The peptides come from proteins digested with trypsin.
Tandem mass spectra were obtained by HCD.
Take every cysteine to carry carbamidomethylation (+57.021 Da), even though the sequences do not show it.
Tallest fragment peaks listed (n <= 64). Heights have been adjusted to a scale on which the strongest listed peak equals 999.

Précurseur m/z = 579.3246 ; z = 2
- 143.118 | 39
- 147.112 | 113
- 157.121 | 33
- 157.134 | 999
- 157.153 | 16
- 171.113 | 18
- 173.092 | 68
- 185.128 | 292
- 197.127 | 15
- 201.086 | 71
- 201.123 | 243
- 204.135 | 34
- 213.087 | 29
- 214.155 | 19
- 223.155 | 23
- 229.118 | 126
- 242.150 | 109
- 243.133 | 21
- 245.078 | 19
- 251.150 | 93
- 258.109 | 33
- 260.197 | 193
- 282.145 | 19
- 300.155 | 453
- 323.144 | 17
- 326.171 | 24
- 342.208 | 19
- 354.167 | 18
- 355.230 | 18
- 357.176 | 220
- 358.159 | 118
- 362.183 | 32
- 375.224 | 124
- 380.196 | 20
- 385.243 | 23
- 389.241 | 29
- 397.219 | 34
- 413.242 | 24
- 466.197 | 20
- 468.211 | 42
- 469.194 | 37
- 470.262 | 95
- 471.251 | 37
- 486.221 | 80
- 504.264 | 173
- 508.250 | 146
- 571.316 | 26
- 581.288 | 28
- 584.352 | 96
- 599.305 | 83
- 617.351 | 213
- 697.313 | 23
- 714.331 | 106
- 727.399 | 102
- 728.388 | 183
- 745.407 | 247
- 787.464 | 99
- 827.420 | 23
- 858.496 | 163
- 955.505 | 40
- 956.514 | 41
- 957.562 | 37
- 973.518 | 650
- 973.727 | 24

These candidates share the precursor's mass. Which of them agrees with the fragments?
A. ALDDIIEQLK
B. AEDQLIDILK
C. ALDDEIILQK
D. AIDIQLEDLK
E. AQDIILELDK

Choose D, AIDIQLEDLK. Looking at matched b and y ions, we get 6 for A, 4 for B, 5 for C, 11 for D and 4 for E.

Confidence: 0.99
Fragment annotation: 147.11 y1, 157.13 a2, 185.13 b2, 201.12 internal ID-CO, 214.16 internal IQ-CO, 229.12 internal ID, 242.15 internal IQ, 243.13 internal LE, 245.08 internal ED, 260.20 y2, 282.15 b3-H2O, 300.16 b3, 357.18 internal DIQ, 358.16 internal LED, 375.22 y3, 385.24 a4, 413.24 b4, 470.26 internal IDIQ, 486.22 internal QLED, 504.26 y4, 617.35 y5, 727.40 y6-H2O, 728.39 y6-NH3, 745.41 y6, 858.50 y7, 955.51 y8-H2O, 956.51 y8-H2O isotope, 973.52 y8